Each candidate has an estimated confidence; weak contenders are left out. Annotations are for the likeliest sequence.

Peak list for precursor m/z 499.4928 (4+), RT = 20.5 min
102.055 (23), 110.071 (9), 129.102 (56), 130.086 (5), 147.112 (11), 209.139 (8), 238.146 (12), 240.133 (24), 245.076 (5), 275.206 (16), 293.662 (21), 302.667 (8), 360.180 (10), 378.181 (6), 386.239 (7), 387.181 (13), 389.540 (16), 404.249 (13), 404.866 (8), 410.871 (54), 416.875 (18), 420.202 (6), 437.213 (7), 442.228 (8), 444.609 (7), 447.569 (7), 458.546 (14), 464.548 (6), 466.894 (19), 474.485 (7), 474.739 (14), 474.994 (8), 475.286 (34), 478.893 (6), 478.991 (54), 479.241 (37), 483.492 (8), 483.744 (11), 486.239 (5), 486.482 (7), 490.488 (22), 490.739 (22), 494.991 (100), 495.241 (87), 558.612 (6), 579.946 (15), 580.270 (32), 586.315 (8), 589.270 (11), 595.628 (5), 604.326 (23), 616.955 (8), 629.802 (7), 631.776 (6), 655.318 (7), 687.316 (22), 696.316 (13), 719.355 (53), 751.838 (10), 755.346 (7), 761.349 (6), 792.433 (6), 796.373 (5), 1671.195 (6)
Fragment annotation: 147.112: y1; 275.206: y2; 404.249: y3; 475.286: y4; 238.146: y4^2+; 604.326: y5; 302.667: y5^2+; 719.355: y6; 360.180: y6^2+; 579.946: y14^3+; 386.239: b3; 387.181: b6^2+; 589.270: b9^2+; 696.316: b11^2+; 464.548: b11^3+; 616.955: b15^3+; 129.102: y1-H2O; 130.086: y1-NH3; 586.315: y5-H2O; 293.662: y5-H2O^2+; 240.133: b2-H2O; 755.346: b6-H2O; 378.181: b6-H2O^2+; 442.228: b7-H2O^2+; 580.270: b9-H2O^2+; 629.802: b10-H2O^2+; 687.316: b11-H2O^2+; 751.838: b12-H2O^2+; 102.055: a1; 483.492: precursor-CH4SO^4+; 494.991: precursor-H2O^4+; 495.241: precursor-NH3^4+; 245.076: internal DE; 483.744: precursor-CH4SO^4+ isotope
Best match: EKKEEEKM[+15.9949]EVDEAEKK
ID confidence: secure, 99%
Alternative assignments: none in contention
Mods: oxidation on M8 | Chemical formula: C82H139N21O34S | Precursor error: -4.7 ppm | Species: Homo sapiens | Observed mass: 1993.942 Da

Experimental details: Source organism: Homo sapiens. Peptides were produced with trypsin as the protease. Fragmentation: HCD.